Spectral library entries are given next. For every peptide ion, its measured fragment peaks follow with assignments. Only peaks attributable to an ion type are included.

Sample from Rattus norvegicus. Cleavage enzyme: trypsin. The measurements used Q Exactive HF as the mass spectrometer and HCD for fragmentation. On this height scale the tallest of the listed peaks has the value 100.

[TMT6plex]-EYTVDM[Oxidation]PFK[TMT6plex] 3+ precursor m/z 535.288
102.06 15 imm. E
104.05 31 imm. M
120.08 30 imm. F
136.08 45 imm. Y
230.17 78 tag ion
310.70 11 y3++
376.28 100 y1
513.96 22 prec-CH4SO+++
523.35 18 y2
529.28 9 prec-H2O+++
620.40 43 y3
623.33 22 b3
722.39 8 b4
837.42 33 b5
Est. probability: 0.99